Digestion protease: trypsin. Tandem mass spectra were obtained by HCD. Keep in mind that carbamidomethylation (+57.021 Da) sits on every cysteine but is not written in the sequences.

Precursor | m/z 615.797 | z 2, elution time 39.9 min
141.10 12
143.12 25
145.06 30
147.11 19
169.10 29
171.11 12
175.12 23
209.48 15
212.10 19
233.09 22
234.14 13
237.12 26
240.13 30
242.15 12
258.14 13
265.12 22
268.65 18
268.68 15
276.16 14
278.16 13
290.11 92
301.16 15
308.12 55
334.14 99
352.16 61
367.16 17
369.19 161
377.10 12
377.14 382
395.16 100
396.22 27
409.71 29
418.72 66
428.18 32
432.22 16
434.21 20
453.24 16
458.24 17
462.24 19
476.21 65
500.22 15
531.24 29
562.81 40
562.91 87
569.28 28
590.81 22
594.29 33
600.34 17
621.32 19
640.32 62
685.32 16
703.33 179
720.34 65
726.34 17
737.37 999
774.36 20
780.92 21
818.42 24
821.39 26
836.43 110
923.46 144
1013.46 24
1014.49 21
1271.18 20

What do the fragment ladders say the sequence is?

The precursor sits at m/z 615.797 with charge 2+, so the neutral mass is 1229.579 Da.

y series read C-terminus first; origin at water plus a proton (19.018):
y1 175.12: +156.10 = R
y3 432.22: +257.10 = a gap consistent with A + W, or C(+57.02) + P, or E + Q
y4 569.28: +137.06 = H
y5 640.32: +71.04 = A
y6 737.37: +97.05 = P
y7 836.43: +99.06 = V
y8 923.46: +87.03 = S
Last y -> MH+ (whole peptide): 307.13 = a gap, not read here

b ions: N-terminus first, starting mass one proton (1.007):
b? 145.06: +144.05 = a gap consistent with G + S
b? 308.12: +163.06 = Y
b? 395.16: +87.04 = S

What the steps support is (144.05 Da)YSVPAH(257.10 Da)R; they leave the rest open.

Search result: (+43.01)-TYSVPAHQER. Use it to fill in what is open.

- (+43.01)-T: calculated 144.053, observed 144.05
- QE: calculated 257.101, observed 257.10
The peptide's calculated mass is 1229.579 Da.

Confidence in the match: 99%
Peak assignments: y1 (175.12), y3 (432.22), y4 (569.28), y5 (640.32), y6 (737.37), y6 2+ (369.19), y7 (836.43), y7 2+ (418.72), y8 (923.46), y8 2+ (462.24), b1 (145.06), b2 (308.12), b3 (395.16), y6-NH3 (720.34), y7-H2O (818.42), y7-H2O 2+ (409.71), y8-H2O 2+ (453.24), b2-H2O (290.11), b3-H2O (377.14), b4-H2O (476.21), a3 (367.16), PA-CO internal (141.10), PA internal (169.10), PAHQ internal (434.21)